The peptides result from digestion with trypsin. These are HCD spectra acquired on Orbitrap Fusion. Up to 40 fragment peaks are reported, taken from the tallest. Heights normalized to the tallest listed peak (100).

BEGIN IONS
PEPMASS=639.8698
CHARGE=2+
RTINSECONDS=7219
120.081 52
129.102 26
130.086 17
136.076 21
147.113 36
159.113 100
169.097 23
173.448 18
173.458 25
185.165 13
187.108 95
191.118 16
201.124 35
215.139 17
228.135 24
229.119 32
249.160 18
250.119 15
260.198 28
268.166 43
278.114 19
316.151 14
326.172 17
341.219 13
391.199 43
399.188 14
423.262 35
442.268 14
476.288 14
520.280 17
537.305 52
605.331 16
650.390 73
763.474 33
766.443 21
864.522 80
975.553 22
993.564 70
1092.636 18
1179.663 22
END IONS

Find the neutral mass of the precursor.
1277.725 Da, obtained as 2 × (m/z − 1.00728).

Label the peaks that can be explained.
y1-H2O 129.102 | y1-NH3 130.086 | Imm-Y 136.076 | y1 147.113 | a2 159.113 | b2-H2O 169.097 | b2 187.108 | internal VE-CO 201.124 | internal TI 215.139 | internal LN 228.135 | internal VE 229.119 | internal NY-CO 250.119 | y2 260.198 | b3-H2O 268.166 | internal NY 278.114 | internal SVE 316.151 | internal ILN 341.219 | internal LNY 391.199 | y3 423.262 | internal TILN 442.268 | y4-NH3 520.280 | y4 537.305 | y5 650.390 | y6 763.474 | y7 864.522 | y8-H2O 975.553 | y8 993.564 | y9 1092.636 | y10 1179.663

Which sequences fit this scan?
VSVETILNYIK (99%)

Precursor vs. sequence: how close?
That is an error of +1.5 ppm, since the calculated m/z is 639.8688.

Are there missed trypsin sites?
No, none.

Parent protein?
ATPase (HMPREF0397_0340, D5RAV5), residues 249 to 259.